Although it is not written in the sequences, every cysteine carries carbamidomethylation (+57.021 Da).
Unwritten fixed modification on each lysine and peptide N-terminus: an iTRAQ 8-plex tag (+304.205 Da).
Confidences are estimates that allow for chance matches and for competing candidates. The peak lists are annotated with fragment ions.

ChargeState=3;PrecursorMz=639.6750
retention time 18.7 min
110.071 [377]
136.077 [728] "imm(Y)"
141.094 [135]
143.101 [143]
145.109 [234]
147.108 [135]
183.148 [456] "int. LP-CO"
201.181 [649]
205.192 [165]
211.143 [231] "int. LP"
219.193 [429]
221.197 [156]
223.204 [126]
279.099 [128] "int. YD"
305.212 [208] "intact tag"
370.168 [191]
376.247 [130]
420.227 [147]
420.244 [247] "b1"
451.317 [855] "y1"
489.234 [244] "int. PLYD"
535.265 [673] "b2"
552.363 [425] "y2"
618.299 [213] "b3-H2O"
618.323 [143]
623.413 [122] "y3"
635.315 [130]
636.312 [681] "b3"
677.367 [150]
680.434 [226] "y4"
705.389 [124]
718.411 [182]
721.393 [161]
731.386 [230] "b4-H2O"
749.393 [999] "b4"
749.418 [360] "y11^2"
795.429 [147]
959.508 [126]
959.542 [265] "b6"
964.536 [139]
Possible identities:
- DDTLPLYDGATK [99%]
Elemental formula: C71[13C]14H137N19[15N]2O28
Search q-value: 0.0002
Measured neutral mass: 1916.003 Da

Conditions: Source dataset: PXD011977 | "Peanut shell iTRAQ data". Source species: Arachis hypogaea. The sample: run type: fraction series; material: shell; extract: high-pH reversed-phase peptide fraction; itraq channels: mixed treatment conditions. Proteolysis was carried out with trypsin. Acquisition instrument: TripleTOF 5600.